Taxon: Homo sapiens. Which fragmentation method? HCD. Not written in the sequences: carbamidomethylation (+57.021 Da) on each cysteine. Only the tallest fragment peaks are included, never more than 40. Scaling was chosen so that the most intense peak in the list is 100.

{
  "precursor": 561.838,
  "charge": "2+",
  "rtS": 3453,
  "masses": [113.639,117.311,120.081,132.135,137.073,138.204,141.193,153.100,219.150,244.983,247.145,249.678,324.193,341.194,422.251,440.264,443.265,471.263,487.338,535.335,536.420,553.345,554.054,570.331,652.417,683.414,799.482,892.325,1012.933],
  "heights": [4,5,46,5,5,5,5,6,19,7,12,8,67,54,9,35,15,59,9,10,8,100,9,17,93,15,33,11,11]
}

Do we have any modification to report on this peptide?
Yes, list cyclisation to pyroglutamate on the N-terminus.

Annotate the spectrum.
120.081 (imm(F)), 219.150 (VF-CO internal), 247.145 (VF internal), 324.193 (b3), 341.194 (y3), 422.251 (y4-H2O), 440.264 (y4), 443.265 (a4), 471.263 (b4), 553.345 (y5), 570.331 (b5), 652.417 (y6), 683.414 (b6), 799.482 (y7)

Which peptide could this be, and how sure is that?
[-17.0265]-QIVFVLVGHK
Confidence: 99%

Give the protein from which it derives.
Ras-related protein Rab-39B (RAB39B, Q96DA2), residues 115 to 124.

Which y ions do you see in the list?
y3, y4, y5, y6 and y7.

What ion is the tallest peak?
m/z 553.345 = y5; the last 5 residues (LVGHK), charge 1+.